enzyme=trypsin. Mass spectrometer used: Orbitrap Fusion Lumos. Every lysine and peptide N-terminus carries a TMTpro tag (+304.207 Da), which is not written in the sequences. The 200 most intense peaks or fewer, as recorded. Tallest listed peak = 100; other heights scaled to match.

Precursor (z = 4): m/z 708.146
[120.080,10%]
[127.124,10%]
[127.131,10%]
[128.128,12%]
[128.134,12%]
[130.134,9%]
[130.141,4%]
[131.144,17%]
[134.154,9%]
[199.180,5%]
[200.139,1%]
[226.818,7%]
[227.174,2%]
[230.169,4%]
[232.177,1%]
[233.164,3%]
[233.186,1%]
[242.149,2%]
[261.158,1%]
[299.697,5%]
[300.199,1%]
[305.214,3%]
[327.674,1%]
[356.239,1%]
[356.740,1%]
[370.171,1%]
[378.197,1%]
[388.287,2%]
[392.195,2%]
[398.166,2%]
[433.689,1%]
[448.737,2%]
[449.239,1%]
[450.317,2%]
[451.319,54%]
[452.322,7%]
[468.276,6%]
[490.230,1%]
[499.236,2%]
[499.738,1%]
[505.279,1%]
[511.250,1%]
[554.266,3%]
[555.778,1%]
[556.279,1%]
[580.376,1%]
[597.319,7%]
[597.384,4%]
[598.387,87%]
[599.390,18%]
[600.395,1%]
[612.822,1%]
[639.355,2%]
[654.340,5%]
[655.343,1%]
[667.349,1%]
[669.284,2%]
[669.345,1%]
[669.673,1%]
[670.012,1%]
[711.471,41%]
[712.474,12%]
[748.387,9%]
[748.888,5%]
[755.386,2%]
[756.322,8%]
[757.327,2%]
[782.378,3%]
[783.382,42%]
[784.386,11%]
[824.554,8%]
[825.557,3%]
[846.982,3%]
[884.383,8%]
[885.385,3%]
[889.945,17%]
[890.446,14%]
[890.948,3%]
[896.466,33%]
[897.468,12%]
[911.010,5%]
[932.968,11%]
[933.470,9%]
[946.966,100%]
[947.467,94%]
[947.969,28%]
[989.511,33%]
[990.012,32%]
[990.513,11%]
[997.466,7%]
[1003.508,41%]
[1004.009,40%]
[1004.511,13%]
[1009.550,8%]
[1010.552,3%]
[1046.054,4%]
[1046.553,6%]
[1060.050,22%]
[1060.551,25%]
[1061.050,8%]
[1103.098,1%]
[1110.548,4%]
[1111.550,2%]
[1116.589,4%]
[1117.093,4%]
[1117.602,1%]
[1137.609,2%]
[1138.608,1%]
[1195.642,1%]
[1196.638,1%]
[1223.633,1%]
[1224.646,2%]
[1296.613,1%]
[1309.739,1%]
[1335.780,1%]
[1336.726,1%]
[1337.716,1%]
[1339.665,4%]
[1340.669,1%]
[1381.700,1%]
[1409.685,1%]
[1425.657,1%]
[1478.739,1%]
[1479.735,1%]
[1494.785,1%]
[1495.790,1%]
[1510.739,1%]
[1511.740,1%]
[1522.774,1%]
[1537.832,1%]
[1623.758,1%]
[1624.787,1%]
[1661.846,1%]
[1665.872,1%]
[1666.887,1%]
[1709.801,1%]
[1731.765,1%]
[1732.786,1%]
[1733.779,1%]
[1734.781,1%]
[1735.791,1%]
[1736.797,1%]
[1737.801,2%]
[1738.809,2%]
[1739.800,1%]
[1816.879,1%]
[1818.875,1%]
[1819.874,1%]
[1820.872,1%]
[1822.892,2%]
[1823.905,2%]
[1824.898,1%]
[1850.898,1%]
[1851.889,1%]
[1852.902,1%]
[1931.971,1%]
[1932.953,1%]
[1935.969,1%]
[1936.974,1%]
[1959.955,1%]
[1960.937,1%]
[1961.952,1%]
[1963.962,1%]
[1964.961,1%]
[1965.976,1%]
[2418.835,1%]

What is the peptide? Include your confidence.
YEGEIIQSDRPGENILLFK, 99%

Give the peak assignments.
  120.080 imm(F)
  127.124 tag reporter
  127.131 tag reporter
  128.128 tag reporter
  128.134 tag reporter
  130.134 tag reporter
  130.141 tag reporter
  131.144 tag reporter
  134.154 tag reporter
  199.180 int II-CO
  227.174 int II
  233.164 int LF-CO
  242.149 int IQ
  261.158 int LF
  299.697 y2^2
  300.199 y2^2 isotope
  305.214 whole tag
  356.239 y3^2
  356.740 y3^2 isotope
  398.166 int PGEN
  451.319 y1
  452.322 y1 isotope
  468.276 b1
  511.250 int PGENI
  580.376 y2-H2O
  597.319 b2
  598.387 y2
  599.390 y2 isotope
  600.395 y2 2nd isotope
  654.340 b3
  655.343 b3 isotope
  711.471 y3
  712.474 y3 isotope
  748.387 b10^2
  748.888 b10^2 isotope
  755.386 a4
  783.382 b4
  784.386 b4 isotope
  824.554 y4
  825.557 y4 isotope
  846.982 y12^2
  889.945 b13^2
  890.446 b13^2 isotope
  890.948 b13^2 2nd isotope
  896.466 b5
  897.468 b5 isotope
  911.010 y13^2
  946.966 b14^2
  947.467 b14^2 isotope
  947.969 b14^2 2nd isotope
  1003.508 b15^2
  1004.009 b15^2 isotope
  1004.511 b15^2 2nd isotope
  1009.550 b6
  1010.552 b6 isotope
  1060.050 b16^2
  1060.551 b16^2 isotope
  1061.050 b16^2 2nd isotope
  1116.589 b17^2
  1117.093 b17^2 isotope
  1117.602 b17^2 2nd isotope
  1137.609 b7
  1138.608 b7 isotope
  1196.638 a8
  1224.646 b8
  1339.665 b9
  1340.669 b9 isotope
  1478.739 b10-NH3
  1479.735 b10-NH3 isotope

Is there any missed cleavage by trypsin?
Missed cleavages: none.

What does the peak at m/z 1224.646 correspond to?
m/z 1224.646 is b8: the first 8 residues (YEGEIIQS), charge 1+.